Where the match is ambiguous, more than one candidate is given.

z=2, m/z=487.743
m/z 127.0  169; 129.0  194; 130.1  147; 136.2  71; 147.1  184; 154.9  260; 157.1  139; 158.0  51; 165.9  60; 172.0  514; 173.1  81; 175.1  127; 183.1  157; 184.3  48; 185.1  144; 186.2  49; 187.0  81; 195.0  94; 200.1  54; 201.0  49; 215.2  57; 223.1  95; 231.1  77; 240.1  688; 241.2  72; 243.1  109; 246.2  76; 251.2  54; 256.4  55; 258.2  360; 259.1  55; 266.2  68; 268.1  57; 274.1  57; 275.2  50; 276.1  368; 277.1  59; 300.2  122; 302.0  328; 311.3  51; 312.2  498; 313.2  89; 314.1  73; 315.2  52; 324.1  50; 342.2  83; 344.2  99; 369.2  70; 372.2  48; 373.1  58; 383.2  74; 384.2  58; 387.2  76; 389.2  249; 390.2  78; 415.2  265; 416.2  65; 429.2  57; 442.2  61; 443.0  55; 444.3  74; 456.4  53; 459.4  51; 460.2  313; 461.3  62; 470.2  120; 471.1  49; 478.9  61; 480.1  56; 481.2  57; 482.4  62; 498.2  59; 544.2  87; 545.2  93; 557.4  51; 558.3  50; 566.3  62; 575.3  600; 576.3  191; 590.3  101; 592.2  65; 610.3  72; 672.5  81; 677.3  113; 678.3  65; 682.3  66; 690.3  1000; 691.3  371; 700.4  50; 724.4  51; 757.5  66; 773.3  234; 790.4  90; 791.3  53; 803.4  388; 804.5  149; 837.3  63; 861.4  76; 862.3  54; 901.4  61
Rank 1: GNIDDALEK
P(correct): 0.99
Alternative assignments: n/a
Modified residues: none
Explained intensity: 43%
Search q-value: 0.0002
Neutral mass: 973.471 Da
Stretches of unproven order: G1-N2
Fragment assignments:
* 129.0 = y1-H2O+
* 147.1 = y1+
* 154.9 = b2-NH3+
* 172.0 = b2+
* 258.2 = y2-H2O+
* 268.1 = b3-NH3+
* 276.1 = y2+
* 383.2 = b4-NH3+
* 389.2 = y3+
* 390.2 = y3+ isotope
* 442.2 = y4-H2O+
* 460.2 = y4+
* 461.3 = y4+ isotope
* 498.2 = b5-NH3+
* 575.3 = y5+
* 576.3 = y5+ isotope
* 682.3 = b7-NH3+
* 690.3 = y6+
* 691.3 = y6+ isotope
* 803.4 = y7+
* 804.5 = y7+ isotope

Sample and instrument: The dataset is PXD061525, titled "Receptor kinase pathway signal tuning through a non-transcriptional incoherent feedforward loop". The sample was taken from Arabidopsis thaliana. The sample: treatment: CLE45 peptide; material: roots; dose: 20 nM; time: 3 h treatment; extract: anti-GFP immunoprecipitate, gel lane 15-250 kDa. Digestion protease: trypsin. Run on Orbitrap Fusion. The fragment scans are low resolution (about ±0.5 m/z).